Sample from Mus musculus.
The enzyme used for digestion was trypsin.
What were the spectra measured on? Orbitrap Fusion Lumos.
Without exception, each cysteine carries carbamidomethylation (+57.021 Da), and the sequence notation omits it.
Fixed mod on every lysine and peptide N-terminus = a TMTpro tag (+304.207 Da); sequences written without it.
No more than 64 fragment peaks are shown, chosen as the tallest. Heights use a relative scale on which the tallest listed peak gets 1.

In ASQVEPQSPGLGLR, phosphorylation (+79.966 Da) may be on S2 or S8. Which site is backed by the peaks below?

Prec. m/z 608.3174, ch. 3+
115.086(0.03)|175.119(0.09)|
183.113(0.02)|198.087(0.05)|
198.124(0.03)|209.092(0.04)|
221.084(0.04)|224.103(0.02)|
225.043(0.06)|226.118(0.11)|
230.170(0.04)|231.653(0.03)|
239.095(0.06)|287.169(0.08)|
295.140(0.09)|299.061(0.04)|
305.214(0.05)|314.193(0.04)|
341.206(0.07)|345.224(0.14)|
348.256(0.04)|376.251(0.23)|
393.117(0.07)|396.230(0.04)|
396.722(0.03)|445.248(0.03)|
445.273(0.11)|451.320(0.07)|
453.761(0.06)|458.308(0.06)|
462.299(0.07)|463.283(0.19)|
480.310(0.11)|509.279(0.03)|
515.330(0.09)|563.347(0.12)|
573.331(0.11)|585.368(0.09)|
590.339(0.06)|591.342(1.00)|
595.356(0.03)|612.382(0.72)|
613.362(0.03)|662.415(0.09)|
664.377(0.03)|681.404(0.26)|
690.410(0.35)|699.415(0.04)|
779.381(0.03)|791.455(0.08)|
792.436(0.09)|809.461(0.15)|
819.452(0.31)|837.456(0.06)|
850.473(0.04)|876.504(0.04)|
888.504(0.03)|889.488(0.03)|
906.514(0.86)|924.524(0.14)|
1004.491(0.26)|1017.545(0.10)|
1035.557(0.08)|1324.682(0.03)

Supporting ion data: b3 at 591.342, b4 at 690.410 and b5 at 819.452. Fit: S8, not S2. With the modification at S8, the peptide reads ASQVEPQS(+79.97)PGLGLR.

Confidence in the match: 0.99
Annotation: 175.119 [y1], 198.124 [int(PQ-CO)], 226.118 [int(PQ)], 305.214 [intact tag], 341.206 [y7-H3PO4++], 345.224 [y3], 348.256 [a1], 376.251 [b1], 393.117 [int(PQS(+79.97))], 445.273 [b2-H2O], 453.761 [y9-H3PO4++], 458.308 [y4], 463.283 [b2], 515.330 [y5], 563.347 [a3], 573.331 [b3-H2O], 591.342 [b3], 595.356 [y6-NH3], 612.382 [y6], 662.415 [a4], 681.404 [y7-H3PO4], 690.410 [b4], 779.381 [y7], 791.455 [a5], 809.461 [y8-H3PO4], 819.452 [b5], 906.514 [y9-H3PO4], 1004.491 [y9], 1035.557 [y10-H3PO4]